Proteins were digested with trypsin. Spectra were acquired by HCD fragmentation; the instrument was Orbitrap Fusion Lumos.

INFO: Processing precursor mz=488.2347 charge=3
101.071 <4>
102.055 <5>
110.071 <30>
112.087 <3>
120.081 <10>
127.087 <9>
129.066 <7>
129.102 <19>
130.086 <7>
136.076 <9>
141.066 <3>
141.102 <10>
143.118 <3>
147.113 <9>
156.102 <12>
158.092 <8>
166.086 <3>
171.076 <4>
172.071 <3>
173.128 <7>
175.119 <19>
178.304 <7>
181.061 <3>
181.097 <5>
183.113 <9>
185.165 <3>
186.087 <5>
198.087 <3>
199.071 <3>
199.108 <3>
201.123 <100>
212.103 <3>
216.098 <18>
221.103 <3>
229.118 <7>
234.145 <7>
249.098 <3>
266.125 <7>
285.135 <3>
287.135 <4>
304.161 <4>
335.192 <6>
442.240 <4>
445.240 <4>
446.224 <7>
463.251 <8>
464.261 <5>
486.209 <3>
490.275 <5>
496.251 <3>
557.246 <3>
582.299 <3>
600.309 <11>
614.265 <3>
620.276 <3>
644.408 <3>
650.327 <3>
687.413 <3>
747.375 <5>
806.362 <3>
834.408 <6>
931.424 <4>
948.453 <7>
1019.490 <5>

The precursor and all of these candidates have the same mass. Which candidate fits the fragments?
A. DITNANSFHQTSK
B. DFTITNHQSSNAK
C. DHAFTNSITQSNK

DITNANSFHQTSK, candidate A.

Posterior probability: 0.99
Assigned peaks: imm(Q) = 101.071 | imm(H) = 110.071 | imm(F) = 120.081 | y1-H2O+ = 129.102 | y1-NH3+ = 130.086 | y1+ = 147.113 | int(NA-CO) = 158.092 | int(NA) = 186.087 | int(TN-H2O) = 198.087 | a2+ = 201.123 | int(TN) = 216.098 | b2+ = 229.118 | y2+ = 234.145 | int(HQ) = 266.125 | int(FH) = 285.135 | int(TNA) = 287.135 | y3+ = 335.192 | y4-H2O+ = 445.240 | y4-NH3+ = 446.224 | y4+ = 463.251 | int(NSFH) = 486.209 | y5-H2O+ = 582.299 | y5+ = 600.309 | y6+ = 747.375 | y7+ = 834.408 | y8-NH3+ = 931.424 | y8+ = 948.453 | y9+ = 1019.490